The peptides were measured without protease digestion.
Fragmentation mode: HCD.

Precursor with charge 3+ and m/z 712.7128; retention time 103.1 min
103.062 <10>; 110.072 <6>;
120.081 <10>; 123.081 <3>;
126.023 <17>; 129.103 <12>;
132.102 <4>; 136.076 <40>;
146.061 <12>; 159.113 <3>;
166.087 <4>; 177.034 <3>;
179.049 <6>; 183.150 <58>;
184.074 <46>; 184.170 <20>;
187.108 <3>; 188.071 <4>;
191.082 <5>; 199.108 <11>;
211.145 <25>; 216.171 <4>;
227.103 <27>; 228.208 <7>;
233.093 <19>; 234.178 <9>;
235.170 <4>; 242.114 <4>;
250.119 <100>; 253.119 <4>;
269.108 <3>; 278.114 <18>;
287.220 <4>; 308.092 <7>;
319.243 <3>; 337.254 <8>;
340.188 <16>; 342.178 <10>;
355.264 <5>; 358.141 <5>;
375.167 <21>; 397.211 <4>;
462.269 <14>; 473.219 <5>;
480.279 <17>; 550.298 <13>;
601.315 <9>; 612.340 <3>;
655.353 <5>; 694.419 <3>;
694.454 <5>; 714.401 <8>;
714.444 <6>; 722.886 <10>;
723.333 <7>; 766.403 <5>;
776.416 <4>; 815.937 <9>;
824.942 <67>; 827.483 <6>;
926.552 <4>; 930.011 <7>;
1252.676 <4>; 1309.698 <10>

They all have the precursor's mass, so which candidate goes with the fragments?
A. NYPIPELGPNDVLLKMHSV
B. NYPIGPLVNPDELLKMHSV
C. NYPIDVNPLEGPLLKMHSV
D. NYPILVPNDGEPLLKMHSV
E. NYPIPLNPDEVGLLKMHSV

A fits best. A count of matched b and y ions gives 14 for A, 9 for B, 10 for C, 9 for D and 10 for E.

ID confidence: near certain
Peak identities: 110.07 is imm H, 136.08 is imm Y, 183.15 is internal PI-CO, 187.11 is y2-H2O, 199.11 is internal PE-CO, 211.15 is internal PI, 227.10 is internal PE, 250.12 is a2, 269.11 is internal MH, 278.11 is b2, 340.19 is internal IPE, 342.18 is y3, 358.14 is b3-NH3, 375.17 is b3, 397.21 is internal PELG, 473.22 is y4, 601.32 is y5, 655.35 is y12^2, 714.40 is y6, 776.42 is y14^2, 815.94 is y15-H2O^2, 824.94 is y15^2, 827.48 is y7, 926.55 is y8, 930.01 is y17^2, 1252.68 is y11, 1309.70 is y12